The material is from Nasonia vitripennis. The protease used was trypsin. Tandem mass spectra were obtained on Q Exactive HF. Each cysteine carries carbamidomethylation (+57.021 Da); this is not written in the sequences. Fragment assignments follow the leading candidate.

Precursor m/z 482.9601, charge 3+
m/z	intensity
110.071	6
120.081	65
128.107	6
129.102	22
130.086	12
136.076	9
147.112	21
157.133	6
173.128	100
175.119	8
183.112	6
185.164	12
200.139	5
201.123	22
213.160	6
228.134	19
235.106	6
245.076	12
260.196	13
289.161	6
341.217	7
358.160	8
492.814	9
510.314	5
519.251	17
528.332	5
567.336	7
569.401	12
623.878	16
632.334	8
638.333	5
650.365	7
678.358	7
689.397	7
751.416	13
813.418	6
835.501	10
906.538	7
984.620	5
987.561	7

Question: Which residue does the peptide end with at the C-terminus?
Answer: Lysine, symbol K.

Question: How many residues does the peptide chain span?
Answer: A total of 13 residues.

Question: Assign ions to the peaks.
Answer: [(173.128, "a(2)"), (201.123, "b(2)"), (129.102, "y(1)-H2O"), (147.112, "y(1)"), (228.134, "int LN"), (623.878, "y(11)++"), (260.196, "y(2)"), (185.164, "int LV-CO"), (130.086, "y(1)-NH3"), (569.401, "y(5)"), (835.501, "y(7)"), (567.336, "y(10)++"), (341.217, "int ILN"), (906.538, "y(8)"), (110.071, "immonium H"), (213.160, "int LV"), (183.112, "b(2)-H2O"), (200.139, "int LN-CO"), (510.314, "y(9)++")]

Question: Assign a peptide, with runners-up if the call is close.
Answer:
1. SILNLAHEPLVLK - almost certain

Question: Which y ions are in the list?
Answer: y1, y2, y5, y7, y8, y9, y10 and y11.

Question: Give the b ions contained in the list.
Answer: b2.